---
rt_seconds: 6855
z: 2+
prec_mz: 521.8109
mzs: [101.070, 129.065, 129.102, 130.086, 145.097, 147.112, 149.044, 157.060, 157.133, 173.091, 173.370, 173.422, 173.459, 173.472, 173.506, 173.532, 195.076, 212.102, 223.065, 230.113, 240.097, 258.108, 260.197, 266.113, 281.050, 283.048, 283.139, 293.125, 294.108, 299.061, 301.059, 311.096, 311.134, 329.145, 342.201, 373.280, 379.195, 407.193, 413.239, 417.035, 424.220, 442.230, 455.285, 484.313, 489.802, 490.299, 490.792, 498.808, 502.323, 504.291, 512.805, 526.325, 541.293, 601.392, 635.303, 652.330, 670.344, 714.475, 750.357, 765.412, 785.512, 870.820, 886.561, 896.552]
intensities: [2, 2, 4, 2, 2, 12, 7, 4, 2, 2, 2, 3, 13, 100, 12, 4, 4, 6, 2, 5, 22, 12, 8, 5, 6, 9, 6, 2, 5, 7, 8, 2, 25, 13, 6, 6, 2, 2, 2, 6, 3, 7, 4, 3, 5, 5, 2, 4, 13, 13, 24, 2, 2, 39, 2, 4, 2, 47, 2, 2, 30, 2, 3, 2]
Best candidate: ALEVQELLK
Estimated confidence: very likely
Formula: C47H83N11O15
Precursor mass error: +0.2 ppm
Intensity explained: 16%
Cleavages seen: 5 of 8
Source protein: Transport and golgi organization 6 homolog (A0A8D0MK53)
Position in protein: 827-835
Taxon: Sus scrofa
Neutral mass: 1041.607 Da
Fragment annotation:
m/z 512.805: parent-H2O 2+
m/z 502.323: y4
m/z 147.112: y1
m/z 260.197: y2
m/z 373.280: y3
m/z 652.330: b6-H2O
m/z 129.102: y1-H2O
m/z 484.313: y4-H2O
m/z 130.086: y1-NH3
m/z 670.344: b6
m/z 765.412: b7-H2O
m/z 541.293: b5
m/z 157.133: a2
m/z 413.239: b4
m/z 101.070: imm(Q)

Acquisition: The sample was sourced from Sus scrofa. Enzymatic digestion was performed using trypsin. What were the spectra measured on? Orbitrap Fusion.